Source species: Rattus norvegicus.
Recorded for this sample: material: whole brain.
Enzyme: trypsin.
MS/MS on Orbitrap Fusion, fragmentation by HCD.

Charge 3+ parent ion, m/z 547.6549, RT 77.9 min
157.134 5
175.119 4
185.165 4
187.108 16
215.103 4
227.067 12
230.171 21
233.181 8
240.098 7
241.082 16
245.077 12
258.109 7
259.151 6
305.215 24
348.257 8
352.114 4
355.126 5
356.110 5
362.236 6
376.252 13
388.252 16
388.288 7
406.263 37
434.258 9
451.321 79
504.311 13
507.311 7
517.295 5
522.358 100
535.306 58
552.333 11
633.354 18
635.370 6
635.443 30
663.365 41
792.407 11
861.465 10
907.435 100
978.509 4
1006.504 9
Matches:
1. [+304.2071]-TEQEDVLAK[+304.2071] (confidence 90%)
Modified residues: a TMTpro tag on the N-terminus and a TMTpro tag on K9
Mass error: +9.2 ppm
Explained intensity: 75%
Backbone bonds with an ion: 8 of 8
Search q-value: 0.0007
Stretches of unproven order: none
Fragment ions: internal-DV-CO 187.108, internal-DV 215.103, internal-ED-H2O 227.067, internal-EQ-H2O 240.098, internal-ED 245.077, internal-EQ 258.109, tag ion 305.215, b1 406.263, y1 451.321, a2 507.311, b2-H2O 517.295, y2 522.358, b2 535.306, a3 635.370, y3 635.443, b3 663.365, b4 792.407, b5 907.435, a6 978.509, b6 1006.504